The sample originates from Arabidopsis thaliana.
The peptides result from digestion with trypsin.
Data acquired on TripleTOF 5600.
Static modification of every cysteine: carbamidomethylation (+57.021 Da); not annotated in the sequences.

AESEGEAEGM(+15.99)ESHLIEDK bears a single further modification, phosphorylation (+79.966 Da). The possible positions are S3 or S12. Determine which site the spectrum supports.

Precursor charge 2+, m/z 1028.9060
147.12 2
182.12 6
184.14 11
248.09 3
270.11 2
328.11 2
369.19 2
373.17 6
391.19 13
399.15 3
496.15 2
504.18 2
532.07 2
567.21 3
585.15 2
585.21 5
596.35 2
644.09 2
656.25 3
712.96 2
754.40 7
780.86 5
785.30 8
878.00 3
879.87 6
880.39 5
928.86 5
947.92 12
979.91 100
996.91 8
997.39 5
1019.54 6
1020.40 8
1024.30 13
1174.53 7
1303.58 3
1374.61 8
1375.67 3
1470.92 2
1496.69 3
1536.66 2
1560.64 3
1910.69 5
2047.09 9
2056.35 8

The observation of y14++ at 780.86, y10 at 1174.53 and y12 at 1374.61 is consistent with S3 and inconsistent with S12. Position of the modification: S3. Written out: AES(+79.97)EGEAEGM(+15.99)ESHLIEDK.

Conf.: high
Interpreted peaks: y1 = 147.12, b3-H3PO4 = 270.11, y3-H2O = 373.17, y3 = 391.19, b4-H3PO4 = 399.15, b6-H3PO4 = 585.21, b7-H3PO4 = 656.25, y6 = 754.40, y14++ = 780.86, b8-H3PO4 = 785.30, y16-H3PO4++ = 879.87, y16++ = 928.86, precursor-H3PO4++ = 979.91, precursor-CH4SO++ = 996.91, precursor-NH3++ = 1020.40, y10 = 1174.53, y11 = 1303.58, y12 = 1374.61, y14-CH4SO = 1496.69, b17 = 1910.69